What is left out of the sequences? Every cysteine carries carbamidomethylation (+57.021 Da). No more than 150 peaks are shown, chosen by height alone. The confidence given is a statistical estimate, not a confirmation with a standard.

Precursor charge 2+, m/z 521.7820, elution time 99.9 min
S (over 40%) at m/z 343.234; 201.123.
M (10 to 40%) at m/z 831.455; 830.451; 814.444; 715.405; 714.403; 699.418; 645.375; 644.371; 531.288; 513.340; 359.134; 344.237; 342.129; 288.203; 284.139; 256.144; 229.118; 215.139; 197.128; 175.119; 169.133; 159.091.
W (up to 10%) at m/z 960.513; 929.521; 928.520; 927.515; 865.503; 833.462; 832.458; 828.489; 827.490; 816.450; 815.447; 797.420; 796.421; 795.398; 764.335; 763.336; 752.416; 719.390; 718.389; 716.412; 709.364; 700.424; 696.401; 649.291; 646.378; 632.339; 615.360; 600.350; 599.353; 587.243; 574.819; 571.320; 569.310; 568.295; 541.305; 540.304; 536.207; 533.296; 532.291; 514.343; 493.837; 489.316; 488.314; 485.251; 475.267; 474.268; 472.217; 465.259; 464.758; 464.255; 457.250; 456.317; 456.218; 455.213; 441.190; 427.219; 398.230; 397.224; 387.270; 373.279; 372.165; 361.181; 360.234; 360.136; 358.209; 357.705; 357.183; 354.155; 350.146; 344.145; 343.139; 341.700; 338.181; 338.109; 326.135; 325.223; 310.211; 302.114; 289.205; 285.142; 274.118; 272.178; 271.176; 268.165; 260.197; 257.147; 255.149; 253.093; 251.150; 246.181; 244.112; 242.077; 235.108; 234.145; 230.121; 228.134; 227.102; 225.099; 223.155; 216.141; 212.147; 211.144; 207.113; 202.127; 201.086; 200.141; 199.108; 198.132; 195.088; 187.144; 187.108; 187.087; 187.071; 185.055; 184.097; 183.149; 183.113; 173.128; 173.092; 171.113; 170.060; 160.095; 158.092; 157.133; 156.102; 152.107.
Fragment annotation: 201.123 = a_2; 343.234 = y_3; 159.091 = imm W; 229.118 = b_2; 814.444 = y_7; 699.418 = y_6; 513.340 = y_5; 344.237 = y_3 iso1; 359.134 = internal DWG; 202.127 = a_2 iso1; 815.447 = y_7 iso1; 246.181 = y_2; 344.145 = b_3; 700.424 = y_6 iso1; 514.343 = y_5 iso1; 325.223 = y_3-H2O; 456.317 = y_4; 268.165 = internal GIP; 587.243 = b_5; 160.095 = imm W iso1; 310.211 = internal IPV; 472.217 = internal LDWG; 341.700 = y_6-NH3 2+; 360.136 = internal DWG iso1; 816.450 = y_7 iso2; 230.121 = b_2 iso1; 326.135 = b_3-H2O
Sequence: DLDWGIPVK - 0.99
Mods: none
Calculated mass: 1041.5495 Da
Precursor mass error: -0.0 ppm
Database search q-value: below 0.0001
Source protein: Methionine--tRNA ligase (metG, Q5LTL1)
Residues: 236-244
Organism: Ruegeria pomeroyi
Precursor neutral mass: 1041.549 Da
Order taken from the database: D1-L2, V8-K9
Probable co-eluting peptide: LPWLGGELR (2+, m/z 520.80): 175.119 = y_1; 211.144 = b_2; 288.203 = y_2; 397.224 = b_3; 474.268 = y_4; 531.288 = y_5; 644.371 = y_6; 830.451 = y_7

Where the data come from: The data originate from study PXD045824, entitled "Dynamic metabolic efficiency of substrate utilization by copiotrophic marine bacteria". Organisms in this study: Alteromonas macleodii and Ruegeria pomeroyi DSS-3. Sample details: strain: DSS-3; material: cells; medium: glucose + acetate. For digestion, trypsin was used. Instrument of acquisition: Orbitrap Fusion.